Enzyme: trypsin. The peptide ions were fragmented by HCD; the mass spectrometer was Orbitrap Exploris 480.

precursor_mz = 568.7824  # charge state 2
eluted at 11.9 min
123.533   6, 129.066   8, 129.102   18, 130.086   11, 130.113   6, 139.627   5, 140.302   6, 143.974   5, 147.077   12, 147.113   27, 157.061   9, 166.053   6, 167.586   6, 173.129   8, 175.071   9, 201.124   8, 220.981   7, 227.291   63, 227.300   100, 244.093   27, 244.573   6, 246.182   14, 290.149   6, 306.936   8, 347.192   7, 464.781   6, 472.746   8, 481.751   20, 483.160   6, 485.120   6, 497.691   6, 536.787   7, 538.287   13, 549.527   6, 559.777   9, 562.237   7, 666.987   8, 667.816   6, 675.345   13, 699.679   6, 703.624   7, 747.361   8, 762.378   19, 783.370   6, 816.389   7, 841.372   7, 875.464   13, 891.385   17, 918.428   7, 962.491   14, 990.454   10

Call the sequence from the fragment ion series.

For the precursor at m/z 568.7824 in charge state 2+, the neutral mass is 1135.550 Da.

y ladder (C-terminus first), start = water + proton (19.018):
y1 147.113: +128.095 = K
y2 246.182: +99.069 = V
y4 538.287: +292.105 = perhaps E + Y (order unknown)
y5 675.345: +137.058 = H
y6 762.378: +87.033 = S
y7 875.464: +113.086 = L/I
y8 962.491: +87.027 = S
The gap from the last y ion to the whole peptide (MH+) is 174.07, which corresponds to a mass that would fit S + S

b ions: N-terminus first, starting mass one proton (1.007):
b2 175.071: +174.064 = perhaps A + C, or S + S (order unknown)
b ion 891.385: +716.314 = a gap, not read here
b ion 990.454: +99.069 = V
What remains between the final b ion and the whole peptide (MH+, less water)? 128.09 = K

From these steps alone: (174.064 Da)SLSH(292.105 Da)VK. Each L may be isoleucine.

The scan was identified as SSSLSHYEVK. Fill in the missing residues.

SS weighs 174.064, for the gap of 174.064.
YE weighs 292.106, for the gap of 292.105.
Whole peptide: calculated 1135.551 Da, measured 1135.550.

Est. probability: 0.99
Fragment matches:
y(1): 147.113
y(2): 246.182
y(4): 538.287
y(5): 675.345
y(6): 762.378
y(7): 875.464
y(8): 962.491
y(8)^2+: 481.751
b(2): 175.071
b(8): 891.385
b(9): 990.454
y(1)-H2O: 129.102
y(1)-NH3: 130.086
y(8)-H2O^2+: 472.746
b(2)-H2O: 157.061
b(3)-H2O: 244.093
a(2): 147.077
p-H2O^2+: 559.777